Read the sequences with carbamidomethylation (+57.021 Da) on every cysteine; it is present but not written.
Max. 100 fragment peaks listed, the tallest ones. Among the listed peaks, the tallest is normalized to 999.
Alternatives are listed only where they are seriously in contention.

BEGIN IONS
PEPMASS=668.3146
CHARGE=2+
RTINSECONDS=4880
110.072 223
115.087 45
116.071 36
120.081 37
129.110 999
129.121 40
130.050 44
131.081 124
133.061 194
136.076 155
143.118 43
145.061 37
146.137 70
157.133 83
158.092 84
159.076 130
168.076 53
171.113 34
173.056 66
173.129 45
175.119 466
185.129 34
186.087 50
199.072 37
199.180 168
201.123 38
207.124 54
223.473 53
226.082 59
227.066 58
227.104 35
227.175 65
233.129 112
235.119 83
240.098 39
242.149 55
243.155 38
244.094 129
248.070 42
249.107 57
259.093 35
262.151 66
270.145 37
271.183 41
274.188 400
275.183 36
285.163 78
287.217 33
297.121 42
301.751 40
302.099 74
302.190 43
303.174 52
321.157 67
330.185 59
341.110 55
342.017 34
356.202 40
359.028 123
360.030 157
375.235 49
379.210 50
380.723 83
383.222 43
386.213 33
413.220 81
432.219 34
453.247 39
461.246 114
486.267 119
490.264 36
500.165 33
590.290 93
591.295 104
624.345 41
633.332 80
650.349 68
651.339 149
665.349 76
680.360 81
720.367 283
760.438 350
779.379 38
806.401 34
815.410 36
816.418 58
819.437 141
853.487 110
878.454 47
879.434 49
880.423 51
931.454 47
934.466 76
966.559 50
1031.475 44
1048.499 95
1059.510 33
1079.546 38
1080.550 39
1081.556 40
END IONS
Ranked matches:
1. SAENDVSFPDVR (99%)
Elemental formula: C56H86N16O22 | Calculated monoisotopic mass: 1334.6103 Da | Cleavages seen: 9 of 11 | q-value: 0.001 | Protein: Neuronal growth regulator 1 (NEGR1, Q7Z3B1) | Specificity: one end was not made by the enzyme | Order taken from the database: S1-A2, P9-D10
Annotation: 175.119: y1, 274.188: y2, 720.367: y6, 819.437: y7, 159.076: b2, 131.081: a2, 486.267: y4, 1048.499: y9, 158.092: y1-NH3, 633.332: y5, 934.466: y8, 1031.475: y9-NH3, 120.081: imm(F), 500.165: b5-NH3

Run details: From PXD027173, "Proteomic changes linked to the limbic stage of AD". Sample organism: Homo sapiens. Protein digestion was performed with trypsin. The spectra come from Q Exactive HF, and fragmentation was by HCD.